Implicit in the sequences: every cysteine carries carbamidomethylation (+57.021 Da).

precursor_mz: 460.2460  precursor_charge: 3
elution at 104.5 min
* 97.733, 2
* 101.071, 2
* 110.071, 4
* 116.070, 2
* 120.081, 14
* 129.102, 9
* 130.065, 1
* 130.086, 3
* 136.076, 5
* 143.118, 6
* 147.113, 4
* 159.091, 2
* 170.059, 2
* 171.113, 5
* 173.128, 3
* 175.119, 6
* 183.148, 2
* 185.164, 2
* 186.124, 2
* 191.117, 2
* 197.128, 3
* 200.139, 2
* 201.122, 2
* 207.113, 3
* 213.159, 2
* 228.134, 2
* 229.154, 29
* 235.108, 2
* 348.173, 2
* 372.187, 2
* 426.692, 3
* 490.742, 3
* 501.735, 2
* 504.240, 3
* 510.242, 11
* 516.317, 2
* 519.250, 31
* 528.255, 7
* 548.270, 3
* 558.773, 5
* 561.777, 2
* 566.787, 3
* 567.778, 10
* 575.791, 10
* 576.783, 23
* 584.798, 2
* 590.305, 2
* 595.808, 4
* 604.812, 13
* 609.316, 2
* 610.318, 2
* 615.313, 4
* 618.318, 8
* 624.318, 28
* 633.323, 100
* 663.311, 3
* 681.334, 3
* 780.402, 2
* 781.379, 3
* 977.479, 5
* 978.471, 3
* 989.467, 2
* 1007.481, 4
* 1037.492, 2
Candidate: unknown
Measured neutral mass: 1377.716 Da

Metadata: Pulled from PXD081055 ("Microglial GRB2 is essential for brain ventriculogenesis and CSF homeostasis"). The origin of the sample is Mus musculus. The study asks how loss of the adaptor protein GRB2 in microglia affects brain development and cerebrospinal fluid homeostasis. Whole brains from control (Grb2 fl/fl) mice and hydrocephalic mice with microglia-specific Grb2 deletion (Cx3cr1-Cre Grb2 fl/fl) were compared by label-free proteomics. Sample conditions: material: whole brain; genotype: wild type (Grb2 fl/fl control). Digestion of the proteins employed trypsin. Acquisition: HCD on Q Exactive Plus.